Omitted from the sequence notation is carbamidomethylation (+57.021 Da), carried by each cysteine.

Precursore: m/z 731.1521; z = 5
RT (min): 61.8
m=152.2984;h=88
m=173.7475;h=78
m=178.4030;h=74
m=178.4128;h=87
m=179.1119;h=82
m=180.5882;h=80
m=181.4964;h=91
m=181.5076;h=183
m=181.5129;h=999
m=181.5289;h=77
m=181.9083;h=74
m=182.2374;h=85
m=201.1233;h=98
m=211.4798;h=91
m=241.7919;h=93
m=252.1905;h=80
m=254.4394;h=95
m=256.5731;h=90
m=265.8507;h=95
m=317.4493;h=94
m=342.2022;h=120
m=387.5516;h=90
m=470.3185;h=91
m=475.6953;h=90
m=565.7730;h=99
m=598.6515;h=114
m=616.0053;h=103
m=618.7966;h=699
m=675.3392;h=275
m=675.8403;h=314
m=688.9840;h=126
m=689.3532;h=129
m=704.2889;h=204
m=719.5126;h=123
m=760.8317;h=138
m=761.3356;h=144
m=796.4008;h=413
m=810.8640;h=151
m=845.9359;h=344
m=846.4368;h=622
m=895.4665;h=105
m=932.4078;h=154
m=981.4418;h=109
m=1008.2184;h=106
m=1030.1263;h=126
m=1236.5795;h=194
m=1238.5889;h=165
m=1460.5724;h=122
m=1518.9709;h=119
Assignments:
mz,ion
342.20,internal VEL
618.80,y11^2
675.34,y12^2
675.84,y12^2 isotope
704.29,b12^2
760.83,b13^2
761.34,b13^2 isotope
796.40,y14^2
845.94,y15^2
846.44,y15^2 isotope
895.47,y8
981.44,b18^2
1236.58,y11
Candidate sequences:
- ECAVAEMREEAMLVGGEVVELLPEDHPGQSELK, probability 60%
Measured neutral mass: 3650.724 Da

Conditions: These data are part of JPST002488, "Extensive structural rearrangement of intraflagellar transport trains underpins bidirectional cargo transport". Sample: Chlamydomonas reinhardtii. Experimental condition: strain: CC-4422 (dhc1b-3, mt+); genotype: dhc1b-3 temperature-sensitive dynein-2 heavy chain mutant; material: cilia; treatment: 34 °C for 10 hours, in situ DSSO cross-linking; medium: Tris-acetate-phosphate (TAP); extract: DSSO cross-linked peptides, size exclusion chromatography fraction; fraction: SEC A4. Peptides were produced with trypsin as the protease. Instrument used: Orbitrap Eclipse.